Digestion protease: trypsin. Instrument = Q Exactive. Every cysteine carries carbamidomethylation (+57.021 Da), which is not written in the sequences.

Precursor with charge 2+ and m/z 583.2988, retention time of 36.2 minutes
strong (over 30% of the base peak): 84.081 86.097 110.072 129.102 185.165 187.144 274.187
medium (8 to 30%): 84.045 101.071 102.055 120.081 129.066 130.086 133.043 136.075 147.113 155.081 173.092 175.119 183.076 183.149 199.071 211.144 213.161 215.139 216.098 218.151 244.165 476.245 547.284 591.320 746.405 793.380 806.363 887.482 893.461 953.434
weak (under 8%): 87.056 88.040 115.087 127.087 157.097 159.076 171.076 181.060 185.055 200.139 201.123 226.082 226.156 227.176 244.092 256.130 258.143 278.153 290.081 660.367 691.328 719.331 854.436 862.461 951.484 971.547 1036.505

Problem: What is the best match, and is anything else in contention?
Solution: VIFDTNNSAGK (high)

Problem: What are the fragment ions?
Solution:
86.097	imm. L/I
129.102	y1-H2O
185.165	a2
84.081	imm. K-NH3
147.113	y1
953.434	y9
120.081	imm. F
130.086	y1-NH3
213.161	b2
476.245	y5
806.363	y8
216.098	SAG internal
691.328	y7
88.040	imm. D
87.056	imm. N
258.143	y3-NH3

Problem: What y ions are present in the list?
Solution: y1, y5, y7, y8 and y9.

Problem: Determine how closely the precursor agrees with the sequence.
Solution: The calculated value is m/z 583.2960, and the resulting error is +4.8 ppm.